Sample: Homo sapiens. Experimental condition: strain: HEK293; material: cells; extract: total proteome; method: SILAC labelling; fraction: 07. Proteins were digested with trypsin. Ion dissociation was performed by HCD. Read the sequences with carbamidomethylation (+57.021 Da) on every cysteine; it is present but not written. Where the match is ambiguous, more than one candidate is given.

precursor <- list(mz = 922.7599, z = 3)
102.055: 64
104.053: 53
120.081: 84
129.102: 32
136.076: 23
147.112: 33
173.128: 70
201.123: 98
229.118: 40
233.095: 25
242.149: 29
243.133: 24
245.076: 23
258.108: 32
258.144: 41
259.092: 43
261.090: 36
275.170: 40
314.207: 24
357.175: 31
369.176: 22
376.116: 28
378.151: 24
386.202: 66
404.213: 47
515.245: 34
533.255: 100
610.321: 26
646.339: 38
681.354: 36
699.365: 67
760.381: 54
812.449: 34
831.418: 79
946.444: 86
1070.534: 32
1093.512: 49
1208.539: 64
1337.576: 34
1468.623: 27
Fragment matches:
y_1 +K	147.112
y_2 +Q	275.170
y_3 +E	404.213
y_4 +E	533.255
y_5 +I	646.339
y_6 +N	760.381
y_7 +A	831.418
y_8 +D	946.444
y_9 +F	1093.512
y_10 +D	1208.539
y_11 +E	1337.576
y_12 +M	1468.623
b_2 +SL	201.123
b_3 +L	314.207
b_7	699.365
b_8 +I	812.449
b_10 +EE	1070.534
y_1-H2O	129.102
y_2-NH3	258.144
y_3-H2O	386.202
y_4-H2O	515.245
b_6-H2O	610.321
b_7-H2O	681.354
a_2	173.128
internal EV	229.118
internal EM-CO	233.095
internal LQ	242.149
internal IE	243.133
internal ED	245.076
internal EQ	258.108
internal EE	259.092
internal EM	261.090
internal LQD	357.175
internal MED	376.116
E immonium	102.055
M immonium	104.053
F immonium	120.081
Peptide call: SLLQDAAIEEVEMEDFDANIEEQK
Confidence in the match: secure
Monoisotopic mass: 2765.2589 Da; Matched intensity: 96%; Bond coverage: 17 of 23; Organism: Homo sapiens; Precursor neutral mass: 2765.258 Da; Order taken from the database: S1-L2, Q4-A7, V11-E12